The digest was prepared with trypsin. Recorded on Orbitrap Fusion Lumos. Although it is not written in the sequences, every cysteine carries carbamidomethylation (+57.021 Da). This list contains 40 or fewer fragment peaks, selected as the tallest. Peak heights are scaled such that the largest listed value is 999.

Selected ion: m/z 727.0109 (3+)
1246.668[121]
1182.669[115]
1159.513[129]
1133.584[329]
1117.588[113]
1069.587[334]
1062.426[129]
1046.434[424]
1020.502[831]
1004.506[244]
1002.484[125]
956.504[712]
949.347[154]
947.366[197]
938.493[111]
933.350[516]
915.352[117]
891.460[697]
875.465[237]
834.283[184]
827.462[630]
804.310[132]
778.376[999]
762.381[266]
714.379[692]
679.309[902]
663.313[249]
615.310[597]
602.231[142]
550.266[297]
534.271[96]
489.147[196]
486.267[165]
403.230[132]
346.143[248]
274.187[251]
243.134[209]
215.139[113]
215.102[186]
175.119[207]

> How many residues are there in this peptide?
It has 18 residues.

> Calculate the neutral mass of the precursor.
Take the m/z, subtract 1.00728, multiply what remains by 3, and you get 2178.011 Da.

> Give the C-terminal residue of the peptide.
R (arginine).

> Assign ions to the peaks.
175.119: y1 +R, 274.187: y2 +V, 403.230: y3 +E, 550.266: y4 +M(ox), 679.309: y5 +E, 778.376: y6 +V, 891.460: y7 +L, 1020.502: y8 +E, 1133.584: y9 +L, 1246.668: y10 +L, 215.102: b2 +VD, 346.143: b3 +M, 804.310: b7, 933.350: b8 +E, 1046.434: b9 +L, 1159.513: b10 +L, 486.267: y4-CH4SO, 615.310: y5-CH4SO, 714.379: y6-CH4SO, 827.462: y7-CH4SO, 956.504: y8-CH4SO, 1002.484: y8-H2O, 1069.587: y9-CH4SO, 1182.669: y10-CH4SO, 215.139: internal-EL-CO, 243.134: internal-EL, 489.147: internal-DDEE

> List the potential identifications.
VDMVDDEELLELVEM(ox)EVR
Confidence: 0.99
Alternative assignments: none

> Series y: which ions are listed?
y1, y2, y3, y4, y5, y6, y7, y8, y9 and y10.

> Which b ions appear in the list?
b2, b3, b7, b8, b9 and b10.